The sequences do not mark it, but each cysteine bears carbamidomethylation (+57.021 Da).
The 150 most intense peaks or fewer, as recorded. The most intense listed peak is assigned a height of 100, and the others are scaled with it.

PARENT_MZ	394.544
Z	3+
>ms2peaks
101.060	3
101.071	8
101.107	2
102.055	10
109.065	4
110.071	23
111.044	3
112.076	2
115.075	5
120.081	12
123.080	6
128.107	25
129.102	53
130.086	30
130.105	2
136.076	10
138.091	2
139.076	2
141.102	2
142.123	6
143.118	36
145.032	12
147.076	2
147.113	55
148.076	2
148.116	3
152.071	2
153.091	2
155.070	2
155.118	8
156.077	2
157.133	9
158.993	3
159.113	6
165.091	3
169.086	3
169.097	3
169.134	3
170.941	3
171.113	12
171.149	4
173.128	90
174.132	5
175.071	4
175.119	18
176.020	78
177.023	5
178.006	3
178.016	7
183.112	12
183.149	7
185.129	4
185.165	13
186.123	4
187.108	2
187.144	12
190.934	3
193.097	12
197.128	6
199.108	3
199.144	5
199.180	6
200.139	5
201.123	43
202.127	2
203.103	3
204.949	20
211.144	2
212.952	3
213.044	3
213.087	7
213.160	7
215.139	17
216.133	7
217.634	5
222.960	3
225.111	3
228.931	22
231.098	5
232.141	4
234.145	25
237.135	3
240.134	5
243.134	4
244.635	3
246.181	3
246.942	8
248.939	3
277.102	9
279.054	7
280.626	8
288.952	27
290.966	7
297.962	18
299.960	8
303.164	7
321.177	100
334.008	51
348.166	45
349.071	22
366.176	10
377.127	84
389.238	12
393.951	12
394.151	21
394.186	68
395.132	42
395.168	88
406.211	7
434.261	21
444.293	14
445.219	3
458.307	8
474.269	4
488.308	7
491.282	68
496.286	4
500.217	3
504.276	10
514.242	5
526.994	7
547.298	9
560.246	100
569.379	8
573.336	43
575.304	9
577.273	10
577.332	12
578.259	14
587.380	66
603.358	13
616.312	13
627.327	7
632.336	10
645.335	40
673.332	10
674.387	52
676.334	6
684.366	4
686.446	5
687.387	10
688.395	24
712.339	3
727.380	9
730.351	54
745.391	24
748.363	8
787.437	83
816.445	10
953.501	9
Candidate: Q[Deamidated]VHPDIGISSK (confidence 0.98)
Formula: C51H84N14O18 | Theoretical neutral mass: 1180.6088 Da | Explained intensity: 31% | Order taken from the database: Q1-V2, P4-D5
Peak labels:
y(1)	147.113
y(2)	234.145
y(3)	321.177
y(4)	434.261
y(4)^2+	217.634
y(5)	491.282
y(8)	816.445
y(9)	953.501
b(3)	366.176
b(5)	578.259
b(7)	748.363
y(1)-18	129.102
y(1)-17	130.086
y(2)-18	216.133
y(2)-17^2+	109.065
y(3)-18	303.164
b(3)-18	348.166
b(4)-18	445.219
b(5)-18	560.246
b(5)-18^2+	280.626
b(6)-18	673.332
b(7)-18	730.351
a(1)	102.055
a(2)	201.123
imm. K	101.107
imm. H	110.071
y(1)-18 iso1	130.105
y(1) iso1	148.116
a(2) iso1	202.127

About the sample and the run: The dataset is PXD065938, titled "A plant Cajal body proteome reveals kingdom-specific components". The sample under study is from Nicotiana benthamiana. Experimental condition: material: leaf nuclear fractions and isolated Cajal bodies; extract: fluorescence-activated sorted nuclei and particles, crosslink reversed; method: label-free, Orbitrap Exploris 480, top20 HCD; pooled peak list. Enzyme used for proteolysis: trypsin. Where isotope peaks gave a fragment's charge, it was converted to its singly charged m/z.